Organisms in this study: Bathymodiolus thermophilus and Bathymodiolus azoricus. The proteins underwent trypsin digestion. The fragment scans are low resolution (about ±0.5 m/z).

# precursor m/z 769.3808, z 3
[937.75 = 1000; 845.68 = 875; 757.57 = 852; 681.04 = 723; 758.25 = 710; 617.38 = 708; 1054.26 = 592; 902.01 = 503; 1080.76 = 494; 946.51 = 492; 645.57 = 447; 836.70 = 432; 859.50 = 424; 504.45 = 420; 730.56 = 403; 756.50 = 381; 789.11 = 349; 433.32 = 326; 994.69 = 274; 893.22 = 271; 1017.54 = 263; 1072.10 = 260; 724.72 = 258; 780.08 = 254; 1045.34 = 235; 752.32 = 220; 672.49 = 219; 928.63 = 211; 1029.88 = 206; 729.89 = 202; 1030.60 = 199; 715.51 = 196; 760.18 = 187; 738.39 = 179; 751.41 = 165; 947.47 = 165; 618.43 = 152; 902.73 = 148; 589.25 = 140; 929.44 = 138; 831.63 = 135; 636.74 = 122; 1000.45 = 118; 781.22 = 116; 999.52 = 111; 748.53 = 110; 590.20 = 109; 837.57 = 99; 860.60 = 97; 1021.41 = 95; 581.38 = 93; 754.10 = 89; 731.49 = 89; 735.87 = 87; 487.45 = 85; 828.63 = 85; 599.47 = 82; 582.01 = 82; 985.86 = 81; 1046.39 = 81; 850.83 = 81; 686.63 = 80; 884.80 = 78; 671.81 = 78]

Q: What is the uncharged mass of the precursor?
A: That works out to 2305.121 Da: (m/z − 1.00728) × 3.

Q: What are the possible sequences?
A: AQEM[Oxidation]LNQSKDQASEIIANATK
Reliability: 0.99

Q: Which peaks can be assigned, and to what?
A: 937.75 -> b17^2+, 845.68 -> b15^2+, 681.04 -> b12^2+, 617.38 -> y6, 1054.26 -> y19^2+, 902.01 -> b16^2+, 1080.76 -> b20^2+, 946.51 -> y9, 645.57 -> b11^2+, 859.50 -> y8, 504.45 -> y5, 730.56 -> y7, 789.11 -> b14^2+, 433.32 -> y4, 994.69 -> b18^2+, 1017.54 -> y10, 715.51 -> b13-18^2+, 738.39 -> y14^2+, 947.47 -> y9 M+1, 618.43 -> y6 M+1, 589.25 -> b5, 860.60 -> y8 M+1, 581.38 -> b10^2+, 731.49 -> y7 M+1, 671.81 -> b12-18^2+

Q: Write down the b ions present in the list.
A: b5, b10, b11, b12, b14, b15, b16, b17, b18 and b20.

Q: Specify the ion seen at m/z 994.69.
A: m/z 994.69 is identified as b18^2+, representing the first 18 residues (AQEMLNQSKDQASEIIAN), charge 2+.

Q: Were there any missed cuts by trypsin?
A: Yes, 1: after K9.

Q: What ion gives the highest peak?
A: You are looking at b17^2+ at m/z 937.75, which corresponds to the first 17 residues (AQEMLNQSKDQASEIIA), charge 2+.